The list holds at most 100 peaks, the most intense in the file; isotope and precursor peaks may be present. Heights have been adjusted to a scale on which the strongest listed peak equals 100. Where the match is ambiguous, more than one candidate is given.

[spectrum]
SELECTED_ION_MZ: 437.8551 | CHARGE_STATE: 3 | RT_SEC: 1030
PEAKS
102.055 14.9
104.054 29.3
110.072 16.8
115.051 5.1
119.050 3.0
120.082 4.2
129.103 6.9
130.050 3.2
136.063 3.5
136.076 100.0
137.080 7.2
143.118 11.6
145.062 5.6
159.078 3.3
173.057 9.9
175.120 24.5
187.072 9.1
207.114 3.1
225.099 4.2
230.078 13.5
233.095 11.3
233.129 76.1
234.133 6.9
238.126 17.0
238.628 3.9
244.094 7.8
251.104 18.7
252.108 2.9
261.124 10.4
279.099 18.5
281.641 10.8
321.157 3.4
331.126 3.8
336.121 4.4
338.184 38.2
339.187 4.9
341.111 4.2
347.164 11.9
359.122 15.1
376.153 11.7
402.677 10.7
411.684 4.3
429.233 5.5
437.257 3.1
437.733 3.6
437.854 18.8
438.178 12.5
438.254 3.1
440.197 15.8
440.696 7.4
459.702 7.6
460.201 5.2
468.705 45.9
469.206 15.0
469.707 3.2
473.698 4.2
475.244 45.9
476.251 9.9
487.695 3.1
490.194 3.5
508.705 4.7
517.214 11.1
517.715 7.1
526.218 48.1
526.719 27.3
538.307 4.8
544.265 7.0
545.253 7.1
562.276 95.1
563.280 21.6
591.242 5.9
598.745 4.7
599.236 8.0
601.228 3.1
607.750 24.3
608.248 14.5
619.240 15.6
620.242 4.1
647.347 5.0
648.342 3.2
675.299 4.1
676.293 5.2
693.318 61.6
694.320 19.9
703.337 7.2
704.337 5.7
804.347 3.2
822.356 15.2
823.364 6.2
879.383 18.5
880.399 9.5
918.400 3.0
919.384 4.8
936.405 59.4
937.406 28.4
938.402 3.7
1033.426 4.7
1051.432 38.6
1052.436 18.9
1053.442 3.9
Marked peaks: [(102.06, "imm. E"), (104.05, "imm. M"), (110.07, "imm. H"), (115.05, "int GG"), (136.08, "imm. Y"), (137.08, "imm. Y isotope"), (145.06, "int DG-CO"), (159.08, "int GE-CO"), (173.06, "int DG"), (175.12, "y1"), (187.07, "int GE"), (225.10, "int SH"), (230.08, "int DGG"), (233.13, "a2"), (234.13, "a2 isotope"), (238.13, "y3++"), (238.63, "y3++ isotope"), (244.09, "int GGE"), (251.10, "int YD-CO"), (252.11, "int YD-CO isotope"), (261.12, "b2"), (279.10, "int YD"), (281.64, "y4++"), (321.16, "y2-NH3"), (336.12, "int YDG"), (338.18, "y2"), (339.19, "y2 isotope"), (347.16, "y5++"), (359.12, "int DGGE"), (376.15, "b3"), (402.68, "y6-H2O++"), (411.68, "y6++"), (437.85, "precursor+++"), (440.20, "y7++"), (440.70, "y7++ isotope"), (459.70, "y8-H2O++"), (460.20, "y8-H2O++ isotope"), (468.71, "y8++"), (469.21, "y8++ isotope"), (469.71, "y8++ 2nd isotope"), (475.24, "y3"), (476.25, "y3 isotope"), (487.70, "b9++"), (490.19, "b5"), (517.21, "y9-H2O++"), (517.72, "y9-H2O++ isotope"), (526.22, "y9++"), (526.72, "y9++ isotope"), (544.27, "y4-H2O"), (545.25, "y4-NH3"), (562.28, "y4"), (563.28, "y4 isotope"), (591.24, "a6"), (598.75, "y10-H2O++"), (599.24, "y10-NH3++"), (601.23, "b6-H2O"), (607.75, "y10++"), (608.25, "y10++ isotope"), (619.24, "b6"), (620.24, "b6 isotope"), (676.29, "y5-NH3"), (693.32, "y5"), (694.32, "y5 isotope"), (804.35, "y6-H2O"), (822.36, "y6"), (823.36, "y6 isotope"), (879.38, "y7"), (918.40, "y8-H2O"), (919.38, "y8-NH3"), (936.41, "y8"), (937.41, "y8 isotope"), (938.40, "y8 2nd isotope"), (1033.43, "y9-H2O"), (1051.43, "y9"), (1052.44, "y9 isotope"), (1053.44, "y9 2nd isotope")]
Peptide call: PYDGGEMSHYR (confidence 0.99)
Modified residues: none
Formula: C56H78N16O19S
Calculated mass: 1310.5350 Da
Error: +6.5 ppm
Source protein: NADH:ubiquinone oxidoreductase (C3Y92_00840, A0A4V0YQC9)
Position in protein: 129-139
Cleavage: one end was not made by the enzyme
Order not shown by the fragments: none

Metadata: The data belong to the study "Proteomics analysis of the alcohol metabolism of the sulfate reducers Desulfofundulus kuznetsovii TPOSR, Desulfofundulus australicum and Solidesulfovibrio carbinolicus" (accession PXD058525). The sample: material: cells; genotype: wild type; treatment: electron donor: methanol; dose: 20 mM; medium: sulfate basal medium with cobalt and vitamin B12; time: mid-exponential phase. Cleavage enzyme: trypsin. These are HCD spectra acquired on Orbitrap Exploris 480.